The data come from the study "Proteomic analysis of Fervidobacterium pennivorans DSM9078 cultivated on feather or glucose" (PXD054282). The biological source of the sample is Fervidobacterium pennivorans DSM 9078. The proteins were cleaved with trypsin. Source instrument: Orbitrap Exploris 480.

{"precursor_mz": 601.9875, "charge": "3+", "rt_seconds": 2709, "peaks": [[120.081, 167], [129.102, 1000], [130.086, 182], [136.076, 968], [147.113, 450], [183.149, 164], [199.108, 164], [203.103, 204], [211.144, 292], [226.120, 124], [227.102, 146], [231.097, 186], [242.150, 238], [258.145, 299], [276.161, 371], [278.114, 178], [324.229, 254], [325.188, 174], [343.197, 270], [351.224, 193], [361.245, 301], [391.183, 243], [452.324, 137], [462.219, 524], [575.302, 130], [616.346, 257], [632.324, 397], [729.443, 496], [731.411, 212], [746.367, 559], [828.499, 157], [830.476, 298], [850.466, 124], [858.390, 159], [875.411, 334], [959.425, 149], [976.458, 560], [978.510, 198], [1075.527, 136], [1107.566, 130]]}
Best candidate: YNKPLIVTENGIADEK (99%)
Modifications: none
Calculated mass: 1802.9414 Da
Error: -0.4 ppm
Backbone bonds with an ion: 11 of 15
Source protein: Beta-glucosidase/6-phospho-beta-glucosidase/beta-galactosidase (Ferpe_1843, H9UEF1)
Measured neutral mass: 1802.941 Da
Order not fixed by the main ion series: Y1-N2, K3-L5, D14-E15
What each peak is: 129.102 y1-H2O, 130.086 y1-NH3, 136.076 immonium Y, 147.113 y1, 183.149 internal-PL-CO, 203.103 internal-TE-CO, 211.144 internal-PL, 231.097 internal-TE, 242.150 internal-GIA, 258.145 y2-H2O, 278.114 b2, 324.229 internal-PLI, 391.183 y3, 452.324 internal-KPLI, 462.219 y4, 575.302 y5, 616.346 b5, 632.324 y6, 746.367 y7, 828.499 b7, 858.390 y8-NH3, 875.411 y8, 959.425 y9-NH3, 976.458 y9, 1075.527 y10